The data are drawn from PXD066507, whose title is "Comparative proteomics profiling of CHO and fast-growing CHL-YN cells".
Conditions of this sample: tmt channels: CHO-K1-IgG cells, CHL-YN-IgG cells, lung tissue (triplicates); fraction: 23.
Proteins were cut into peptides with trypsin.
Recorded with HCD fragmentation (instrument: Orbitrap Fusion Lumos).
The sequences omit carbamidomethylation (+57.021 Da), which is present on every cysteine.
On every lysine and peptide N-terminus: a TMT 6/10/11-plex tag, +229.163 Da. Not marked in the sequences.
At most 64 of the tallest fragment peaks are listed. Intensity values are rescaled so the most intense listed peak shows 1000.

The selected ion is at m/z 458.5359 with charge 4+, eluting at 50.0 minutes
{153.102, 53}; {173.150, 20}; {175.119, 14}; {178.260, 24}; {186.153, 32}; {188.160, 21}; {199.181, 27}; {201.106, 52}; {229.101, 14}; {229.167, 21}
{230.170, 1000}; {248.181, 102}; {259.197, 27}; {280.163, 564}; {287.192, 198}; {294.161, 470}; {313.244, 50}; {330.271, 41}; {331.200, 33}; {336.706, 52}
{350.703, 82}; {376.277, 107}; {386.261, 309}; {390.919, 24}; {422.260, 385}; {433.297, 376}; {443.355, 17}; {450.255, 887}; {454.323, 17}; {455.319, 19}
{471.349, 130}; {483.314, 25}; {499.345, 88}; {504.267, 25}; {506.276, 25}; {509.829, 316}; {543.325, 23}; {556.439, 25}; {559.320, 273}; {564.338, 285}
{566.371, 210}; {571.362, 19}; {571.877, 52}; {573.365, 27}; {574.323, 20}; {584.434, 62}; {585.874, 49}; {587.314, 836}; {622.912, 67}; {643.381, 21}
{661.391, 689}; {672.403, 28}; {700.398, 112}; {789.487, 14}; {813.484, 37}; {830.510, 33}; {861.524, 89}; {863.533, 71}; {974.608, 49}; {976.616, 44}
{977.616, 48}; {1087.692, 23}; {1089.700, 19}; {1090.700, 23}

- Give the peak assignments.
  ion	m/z
y1	376.277
y2	433.297
y3	564.338
y4	661.391
y4++	331.200
y5++	509.829
y6++	566.371
y7++	622.912
b1	287.192
b2	450.255
b3	587.314
b3++	294.161
b4	700.398
b4++	350.703
b5	813.484
b6++	585.874
b6+++	390.919
y4-H2O	643.381
a1	259.197
a2	422.260
a3	559.320
a4	672.403
PM-CO internal	201.106
PM internal	229.101
LK-CO internal	443.355
KP internal	455.319
LK internal	471.349
LLK internal	584.434
intact tag	230.170

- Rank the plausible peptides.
  GYHLLKPMGK (high)

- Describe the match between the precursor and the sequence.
  Calc. m/z 458.5362, error -0.7 ppm.

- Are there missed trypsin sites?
  Zero missed sites.